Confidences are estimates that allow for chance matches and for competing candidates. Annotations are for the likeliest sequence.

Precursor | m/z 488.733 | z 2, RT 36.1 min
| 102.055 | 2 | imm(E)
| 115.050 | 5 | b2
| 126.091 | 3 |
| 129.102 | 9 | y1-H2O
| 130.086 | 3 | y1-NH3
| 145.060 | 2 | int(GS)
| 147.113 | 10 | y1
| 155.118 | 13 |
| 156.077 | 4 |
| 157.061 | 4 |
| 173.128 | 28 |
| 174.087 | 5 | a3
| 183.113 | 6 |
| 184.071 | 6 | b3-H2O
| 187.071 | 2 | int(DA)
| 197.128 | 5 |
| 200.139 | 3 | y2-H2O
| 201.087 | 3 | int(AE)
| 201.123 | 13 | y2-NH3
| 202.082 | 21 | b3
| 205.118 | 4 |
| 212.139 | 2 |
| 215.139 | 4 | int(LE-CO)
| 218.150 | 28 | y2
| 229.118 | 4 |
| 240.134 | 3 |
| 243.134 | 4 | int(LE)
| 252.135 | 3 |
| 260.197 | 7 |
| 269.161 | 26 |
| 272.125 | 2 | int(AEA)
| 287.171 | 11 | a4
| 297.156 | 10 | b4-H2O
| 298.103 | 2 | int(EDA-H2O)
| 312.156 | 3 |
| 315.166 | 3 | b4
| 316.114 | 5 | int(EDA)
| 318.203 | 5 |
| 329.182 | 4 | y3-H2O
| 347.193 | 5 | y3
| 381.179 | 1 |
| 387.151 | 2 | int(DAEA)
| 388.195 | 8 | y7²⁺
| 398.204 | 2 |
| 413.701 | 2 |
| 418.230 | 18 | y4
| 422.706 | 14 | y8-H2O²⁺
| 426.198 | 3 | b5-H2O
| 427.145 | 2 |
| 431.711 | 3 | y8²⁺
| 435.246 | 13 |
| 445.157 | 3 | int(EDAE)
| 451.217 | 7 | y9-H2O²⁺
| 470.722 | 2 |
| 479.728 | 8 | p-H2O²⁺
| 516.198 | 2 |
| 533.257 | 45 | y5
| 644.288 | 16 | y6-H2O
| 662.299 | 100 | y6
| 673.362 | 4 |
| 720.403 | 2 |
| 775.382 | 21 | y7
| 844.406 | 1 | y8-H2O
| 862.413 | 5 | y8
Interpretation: GGSLEDAEAK, 0.99
Calculated monoisotopic mass: 975.4509 Da
Intensity explained: 74%
Bonds covered: 8 of 9
Source protein: Phosphoglucomutase (CLOSTASPAR_06745, C0DBT8)
Position in protein: 497-506

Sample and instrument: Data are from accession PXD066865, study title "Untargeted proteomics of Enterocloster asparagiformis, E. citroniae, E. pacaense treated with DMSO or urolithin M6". Conditions of this sample: material: cell lysate; treatment: vehicle (DMSO); time: 4 h. Enzymatic digestion was performed using trypsin. The mass spectrometer used for acquisition was Orbitrap Fusion.